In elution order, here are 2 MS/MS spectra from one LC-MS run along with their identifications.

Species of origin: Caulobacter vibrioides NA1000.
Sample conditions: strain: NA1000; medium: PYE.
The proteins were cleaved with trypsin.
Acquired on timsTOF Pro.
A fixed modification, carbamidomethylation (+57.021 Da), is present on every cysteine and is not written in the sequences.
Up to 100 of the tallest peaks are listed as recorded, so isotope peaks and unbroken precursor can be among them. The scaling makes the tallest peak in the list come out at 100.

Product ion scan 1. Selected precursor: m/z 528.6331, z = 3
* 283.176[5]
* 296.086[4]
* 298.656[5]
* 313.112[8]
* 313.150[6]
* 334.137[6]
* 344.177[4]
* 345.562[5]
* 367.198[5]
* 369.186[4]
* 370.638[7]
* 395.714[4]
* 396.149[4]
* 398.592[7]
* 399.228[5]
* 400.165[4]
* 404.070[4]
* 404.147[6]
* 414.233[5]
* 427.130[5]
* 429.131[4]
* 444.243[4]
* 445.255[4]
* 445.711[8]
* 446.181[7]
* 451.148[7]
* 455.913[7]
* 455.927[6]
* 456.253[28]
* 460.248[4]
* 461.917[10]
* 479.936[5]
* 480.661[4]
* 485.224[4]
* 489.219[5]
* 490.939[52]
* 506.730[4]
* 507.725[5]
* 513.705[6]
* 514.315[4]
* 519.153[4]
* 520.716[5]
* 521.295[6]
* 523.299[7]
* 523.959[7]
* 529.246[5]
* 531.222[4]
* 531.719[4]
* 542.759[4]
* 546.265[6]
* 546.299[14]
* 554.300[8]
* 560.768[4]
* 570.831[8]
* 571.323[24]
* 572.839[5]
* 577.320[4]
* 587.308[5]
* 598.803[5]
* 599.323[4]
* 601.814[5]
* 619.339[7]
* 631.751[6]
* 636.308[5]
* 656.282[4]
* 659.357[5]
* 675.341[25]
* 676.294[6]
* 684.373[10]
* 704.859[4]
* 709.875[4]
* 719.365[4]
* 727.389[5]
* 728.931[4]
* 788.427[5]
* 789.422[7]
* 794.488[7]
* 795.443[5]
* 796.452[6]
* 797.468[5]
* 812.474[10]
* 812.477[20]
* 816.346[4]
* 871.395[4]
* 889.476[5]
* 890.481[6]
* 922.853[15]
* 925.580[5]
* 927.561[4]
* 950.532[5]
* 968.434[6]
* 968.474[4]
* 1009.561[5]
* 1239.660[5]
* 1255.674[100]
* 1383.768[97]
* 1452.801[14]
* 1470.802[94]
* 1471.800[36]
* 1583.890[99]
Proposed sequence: ISKDNTLPVGDRLR - very likely
Elemental formula: C67H118N22O22
Bonds covered: 5 of 13
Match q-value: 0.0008
Protein's organism: Caulobacter vibrioides
Labelled peaks: b(4)+ 444.243, y(13)+++ 490.939, y(10)++ 570.831, y(5)-NH3+ 599.323, y(11)-H2O++ 619.339, y(13)-NH3++ 727.389, y(7)-NH3+ 795.443, y(7)+ 812.474, b(9)-H2O+ 950.532, y(11)+ 1255.674, y(12)+ 1383.768, y(13)-H2O+ 1452.801, y(13)+ 1470.802, y(13)+ isotope 1471.800, prec+ 1583.890

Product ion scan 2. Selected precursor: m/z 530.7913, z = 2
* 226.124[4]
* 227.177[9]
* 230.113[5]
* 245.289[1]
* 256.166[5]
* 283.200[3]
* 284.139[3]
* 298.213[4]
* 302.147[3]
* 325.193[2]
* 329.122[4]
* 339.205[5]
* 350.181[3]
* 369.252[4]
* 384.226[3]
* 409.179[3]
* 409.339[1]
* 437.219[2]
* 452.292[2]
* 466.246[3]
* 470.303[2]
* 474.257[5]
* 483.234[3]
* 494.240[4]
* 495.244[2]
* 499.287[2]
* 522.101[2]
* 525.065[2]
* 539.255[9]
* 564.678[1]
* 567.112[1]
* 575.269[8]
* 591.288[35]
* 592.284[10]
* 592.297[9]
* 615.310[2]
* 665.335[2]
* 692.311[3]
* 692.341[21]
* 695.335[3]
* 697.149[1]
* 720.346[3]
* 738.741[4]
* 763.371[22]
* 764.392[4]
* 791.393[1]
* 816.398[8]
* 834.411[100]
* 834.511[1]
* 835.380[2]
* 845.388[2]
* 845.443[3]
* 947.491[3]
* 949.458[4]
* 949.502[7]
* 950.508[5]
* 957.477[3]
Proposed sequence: LLAATPGFDR - near certain
Elemental formula: C48H77N13O14
Bonds covered: 7 of 9
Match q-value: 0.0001
Protein's organism: Caulobacter vibrioides
Labelled peaks: b(2)+ 227.177, int LAA 256.166, b(3)+ 298.213, b(4)+ 369.252, y(3)+ 437.219, b(5)-H2O+ 452.292, b(5)+ 470.303, y(9)++ 474.257, y(4)+ 494.240, y(4)+ isotope 495.244, y(5)+ 591.288, y(6)+ 692.341, y(7)+ 763.371, y(8)-H2O+ 816.398, y(8)+ 834.411, y(9)+ 947.491